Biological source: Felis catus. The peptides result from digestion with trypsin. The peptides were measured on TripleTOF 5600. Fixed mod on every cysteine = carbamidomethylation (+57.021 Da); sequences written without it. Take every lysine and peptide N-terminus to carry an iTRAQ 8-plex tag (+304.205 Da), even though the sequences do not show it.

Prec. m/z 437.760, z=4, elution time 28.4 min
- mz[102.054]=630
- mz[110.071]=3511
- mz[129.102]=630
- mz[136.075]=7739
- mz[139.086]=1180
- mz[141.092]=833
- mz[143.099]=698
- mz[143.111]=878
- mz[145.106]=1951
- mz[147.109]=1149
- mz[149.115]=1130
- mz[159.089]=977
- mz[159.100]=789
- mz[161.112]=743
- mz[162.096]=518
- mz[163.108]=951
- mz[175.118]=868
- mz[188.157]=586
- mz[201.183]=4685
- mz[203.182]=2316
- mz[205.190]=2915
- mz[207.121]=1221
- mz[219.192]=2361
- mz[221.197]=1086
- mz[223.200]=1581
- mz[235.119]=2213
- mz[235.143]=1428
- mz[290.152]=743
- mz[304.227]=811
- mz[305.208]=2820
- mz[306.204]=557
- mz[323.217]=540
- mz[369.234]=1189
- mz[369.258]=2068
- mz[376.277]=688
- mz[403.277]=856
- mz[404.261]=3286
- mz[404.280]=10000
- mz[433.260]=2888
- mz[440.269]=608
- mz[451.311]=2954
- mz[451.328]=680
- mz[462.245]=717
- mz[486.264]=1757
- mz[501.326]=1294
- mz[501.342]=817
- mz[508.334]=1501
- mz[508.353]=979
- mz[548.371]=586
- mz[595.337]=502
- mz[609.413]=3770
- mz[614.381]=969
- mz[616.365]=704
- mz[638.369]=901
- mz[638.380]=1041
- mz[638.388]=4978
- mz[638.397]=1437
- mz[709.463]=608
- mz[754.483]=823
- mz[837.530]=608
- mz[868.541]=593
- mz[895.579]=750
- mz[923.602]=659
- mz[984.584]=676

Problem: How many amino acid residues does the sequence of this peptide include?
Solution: The peptide has 10 residues.

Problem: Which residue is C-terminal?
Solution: K = lysine.

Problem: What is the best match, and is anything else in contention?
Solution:
1. VPHVQFVEGK: 99%

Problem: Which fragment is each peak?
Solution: 102.054 [imm E]; 110.071 [imm H]; 305.208 [tag ion]; 369.234 [b4(2+)]; 376.277 [a1]; 404.280 [b1]; 433.260 [b5(2+)]; 451.311 [y1]; 462.245 [PHVQ internal]; 501.326 [b2]; 508.334 [y2]; 638.388 [b3]

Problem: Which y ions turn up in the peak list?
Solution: y1 and y2.